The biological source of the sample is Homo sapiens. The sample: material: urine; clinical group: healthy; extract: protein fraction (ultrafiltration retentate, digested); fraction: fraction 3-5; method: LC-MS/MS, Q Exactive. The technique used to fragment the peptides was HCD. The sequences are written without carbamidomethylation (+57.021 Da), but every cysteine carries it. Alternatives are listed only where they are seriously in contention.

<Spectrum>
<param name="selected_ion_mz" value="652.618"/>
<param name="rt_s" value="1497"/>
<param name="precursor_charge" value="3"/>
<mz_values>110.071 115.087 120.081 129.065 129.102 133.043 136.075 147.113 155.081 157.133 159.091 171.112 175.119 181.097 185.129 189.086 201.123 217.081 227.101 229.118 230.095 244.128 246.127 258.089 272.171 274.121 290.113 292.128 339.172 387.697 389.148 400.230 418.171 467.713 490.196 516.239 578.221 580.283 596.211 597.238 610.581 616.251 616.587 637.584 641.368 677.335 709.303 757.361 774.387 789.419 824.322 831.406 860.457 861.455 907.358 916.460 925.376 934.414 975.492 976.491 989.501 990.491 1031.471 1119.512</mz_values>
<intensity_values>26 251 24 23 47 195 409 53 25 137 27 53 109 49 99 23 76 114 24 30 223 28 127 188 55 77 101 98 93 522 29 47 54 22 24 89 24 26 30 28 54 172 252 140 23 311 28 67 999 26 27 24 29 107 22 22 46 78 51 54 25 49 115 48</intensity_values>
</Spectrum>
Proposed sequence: GSYQCIDTPCPPNYQR
Est. probability: 0.99
Modified residues: only the fixed ones | Elemental formula: C82H122N24O28S2 | Calculated mass: 1954.8302 Da | Intensity explained: 68% | Backbone bonds with an ion: 9 of 15 | Order taken from the database: G1-C5, N13-Q15
Peak labels: {"175.119": "y1", "580.283": "y4", "677.335": "y5", "339.172": "y5(2+)", "774.387": "y6", "387.697": "y6(2+)", "934.414": "y7", "467.713": "y7(2+)", "1031.471": "y8", "516.239": "y8(2+)", "596.211": "b5", "709.303": "b6", "824.322": "b7", "925.376": "b8", "757.361": "y6-17", "290.113": "b3-18", "418.171": "b4-18", "907.358": "b8-18", "189.086": "int DT-28", "201.123": "int ID-28", "217.081": "int DT", "229.118": "int ID", "230.095": "int PC-28", "246.127": "int CI-28", "258.089": "int PC", "274.121": "int CI", "292.128": "int YQ", "389.148": "int CID", "490.196": "int CIDT", "133.043": "C(cam) immonium", "136.075": "Y immonium"}